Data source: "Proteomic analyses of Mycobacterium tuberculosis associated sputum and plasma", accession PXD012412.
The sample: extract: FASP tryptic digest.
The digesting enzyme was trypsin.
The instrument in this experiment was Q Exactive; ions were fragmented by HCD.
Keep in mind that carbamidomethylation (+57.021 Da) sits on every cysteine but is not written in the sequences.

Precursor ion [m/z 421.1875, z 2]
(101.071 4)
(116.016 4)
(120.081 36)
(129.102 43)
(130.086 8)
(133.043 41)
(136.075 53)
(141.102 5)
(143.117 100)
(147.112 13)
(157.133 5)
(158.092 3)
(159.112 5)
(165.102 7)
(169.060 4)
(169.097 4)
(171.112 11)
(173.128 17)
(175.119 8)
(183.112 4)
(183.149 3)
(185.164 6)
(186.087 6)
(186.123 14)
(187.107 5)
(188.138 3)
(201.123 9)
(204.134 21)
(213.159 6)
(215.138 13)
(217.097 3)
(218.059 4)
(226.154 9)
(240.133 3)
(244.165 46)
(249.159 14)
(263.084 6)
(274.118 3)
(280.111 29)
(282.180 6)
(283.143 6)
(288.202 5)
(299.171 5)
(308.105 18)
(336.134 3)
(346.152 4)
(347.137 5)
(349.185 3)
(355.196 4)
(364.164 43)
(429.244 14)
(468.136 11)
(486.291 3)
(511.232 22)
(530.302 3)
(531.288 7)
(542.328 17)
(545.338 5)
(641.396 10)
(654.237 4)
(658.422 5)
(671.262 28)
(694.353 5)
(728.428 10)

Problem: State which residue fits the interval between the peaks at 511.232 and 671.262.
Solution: Observed difference: 160.030. Matching residue: cysteine (C) with carbamidomethylation. Residue mass: 160.031.

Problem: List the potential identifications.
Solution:
1. GLCFCGK [almost certain, 99%]

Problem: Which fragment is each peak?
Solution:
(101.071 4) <n/a>
(116.016 4) <n/a>
(120.081 36) <imm(F)>
(129.102 43) <y(1)-H2O+>
(130.086 8) <y(1)-NH3+>
(133.043 41) <imm(C(cam))>
(136.075 53) <n/a>
(141.102 5) <n/a>
(143.117 100) <a(2)+>
(147.112 13) <y(1)+>
(157.133 5) <n/a>
(158.092 3) <n/a>
(159.112 5) <n/a>
(165.102 7) <n/a>
(169.060 4) <n/a>
(169.097 4) <n/a>
(171.112 11) <b(2)+>
(173.128 17) <n/a>
(175.119 8) <n/a>
(183.112 4) <n/a>
(183.149 3) <n/a>
(185.164 6) <n/a>
(186.087 6) <n/a>
(186.123 14) <y(2)-H2O+>
(187.107 5) <y(2)-NH3+>
(188.138 3) <n/a>
(201.123 9) <n/a>
(204.134 21) <y(2)+>
(213.159 6) <n/a>
(215.138 13) <n/a>
(217.097 3) <n/a>
(218.059 4) <n/a>
(226.154 9) <n/a>
(240.133 3) <n/a>
(244.165 46) <n/a>
(249.159 14) <n/a>
(263.084 6) <n/a>
(274.118 3) <n/a>
(280.111 29) <n/a>
(282.180 6) <n/a>
(283.143 6) <n/a>
(288.202 5) <n/a>
(299.171 5) <n/a>
(308.105 18) <n/a>
(336.134 3) <y(5)++>
(346.152 4) <y(3)-H2O+>
(347.137 5) <y(3)-NH3+>
(349.185 3) <n/a>
(355.196 4) <n/a>
(364.164 43) <y(3)+>
(429.244 14) <n/a>
(468.136 11) <int CFC>
(486.291 3) <n/a>
(511.232 22) <y(4)+>
(530.302 3) <n/a>
(531.288 7) <n/a>
(542.328 17) <n/a>
(545.338 5) <n/a>
(641.396 10) <n/a>
(654.237 4) <y(5)-NH3+>
(658.422 5) <n/a>
(671.262 28) <y(5)+>
(694.353 5) <n/a>
(728.428 10) <n/a>